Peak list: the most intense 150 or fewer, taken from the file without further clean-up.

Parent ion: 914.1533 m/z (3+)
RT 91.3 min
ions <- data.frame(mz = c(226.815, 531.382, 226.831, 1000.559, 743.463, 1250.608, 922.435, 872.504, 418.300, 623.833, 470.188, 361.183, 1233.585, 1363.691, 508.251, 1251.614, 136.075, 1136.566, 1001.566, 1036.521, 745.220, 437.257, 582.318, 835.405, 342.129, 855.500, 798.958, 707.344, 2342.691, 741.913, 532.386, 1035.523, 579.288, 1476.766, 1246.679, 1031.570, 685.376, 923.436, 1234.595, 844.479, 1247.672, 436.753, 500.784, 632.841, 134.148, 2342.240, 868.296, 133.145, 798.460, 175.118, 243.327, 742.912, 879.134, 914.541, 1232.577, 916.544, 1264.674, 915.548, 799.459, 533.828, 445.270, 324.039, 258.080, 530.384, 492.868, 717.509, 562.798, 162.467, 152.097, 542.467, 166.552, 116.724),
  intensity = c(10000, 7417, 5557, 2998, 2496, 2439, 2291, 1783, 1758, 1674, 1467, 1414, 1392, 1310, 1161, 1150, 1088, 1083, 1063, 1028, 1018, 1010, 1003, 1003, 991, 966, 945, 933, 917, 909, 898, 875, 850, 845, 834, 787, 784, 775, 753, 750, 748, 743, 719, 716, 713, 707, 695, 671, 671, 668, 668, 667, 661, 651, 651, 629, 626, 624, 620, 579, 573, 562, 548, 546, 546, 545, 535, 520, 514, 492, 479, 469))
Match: [+304.2071]-LLPDEQYTLLNTLSQQAFGER
Estimated probability: 99%
Also possible: none in contention
Mods: a TMTpro tag on the N-terminus
Molecular formula: C116[13C]7H195N29[15N]2O39
Error: -0.8 ppm
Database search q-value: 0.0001
Explained peaks:
531.382  b2+
1000.559  b6+
743.463  b4+
1250.608  y11+
922.435  y8+
872.504  b5+
418.300  b1+
470.188  int PDEQ
361.183  y3+
1233.585  y11-NH3+
1363.691  y12+
508.251  y4+
1251.614  y11+ 13C
136.075  immonium Y
1136.566  y10+
1001.566  b6+ 13C
1036.521  y9+ 13C
835.405  y7+
342.129  int PDE
707.344  y6+
532.386  b2+ 13C
1035.523  y9+
579.288  y5+
1476.766  y13+
1246.679  b8-H2O+
923.436  y8+ 13C
1234.595  y11-NH3+ 13C
134.148  reporter
133.145  reporter
175.118  y1+
1264.674  b8+

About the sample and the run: The protease here was trypsin. Spectrometer: Orbitrap Fusion Lumos.